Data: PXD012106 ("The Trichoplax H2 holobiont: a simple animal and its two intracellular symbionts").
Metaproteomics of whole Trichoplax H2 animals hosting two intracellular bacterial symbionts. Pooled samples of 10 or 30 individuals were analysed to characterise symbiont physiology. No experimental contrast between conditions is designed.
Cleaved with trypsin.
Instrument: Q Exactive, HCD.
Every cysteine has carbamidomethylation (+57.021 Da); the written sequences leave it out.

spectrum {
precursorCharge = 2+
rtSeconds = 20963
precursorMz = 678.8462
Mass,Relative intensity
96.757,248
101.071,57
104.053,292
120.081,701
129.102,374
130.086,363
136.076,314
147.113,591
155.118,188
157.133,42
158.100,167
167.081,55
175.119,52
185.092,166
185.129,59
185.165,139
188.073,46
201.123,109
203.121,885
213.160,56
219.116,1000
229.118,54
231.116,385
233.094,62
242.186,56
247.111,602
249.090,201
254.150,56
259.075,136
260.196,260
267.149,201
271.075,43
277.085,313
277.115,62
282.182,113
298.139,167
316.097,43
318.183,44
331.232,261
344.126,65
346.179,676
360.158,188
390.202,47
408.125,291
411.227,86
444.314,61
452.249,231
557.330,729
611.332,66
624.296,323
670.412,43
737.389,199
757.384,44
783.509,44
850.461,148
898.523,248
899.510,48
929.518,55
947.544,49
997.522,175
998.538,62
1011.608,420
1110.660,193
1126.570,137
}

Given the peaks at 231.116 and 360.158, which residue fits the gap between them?
Gap of 129.042 observed, consistent with residue mass 129.043 for glutamate (E).

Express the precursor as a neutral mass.
M = (m/z − 1.00728) × 2 = 1355.678 Da.

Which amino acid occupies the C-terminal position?
K = lysine.

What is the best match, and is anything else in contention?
{"MVEFILGDTGFK": 0.99}

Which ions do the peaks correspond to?
147.113 y1 | 452.249 y4 | 624.296 y6 | 737.389 y7 | 850.461 y8 | 997.522 y9 | 1126.570 y10 | 231.116 b2 | 360.158 b3 | 129.102 y1-H2O | 130.086 y1-NH3 | 203.121 a2 | 390.202 internal EFI | 104.053 imm M | 120.081 imm F
Probably mixed in: M[Oxidation]VVLDLIPEAIK/2 at m/z 678.89, with 247.111 b2 | 260.196 y2 | 331.232 y3 | 346.179 b3 | 557.330 y5 | 670.412 y6 | 898.523 y8 | 1011.608 y9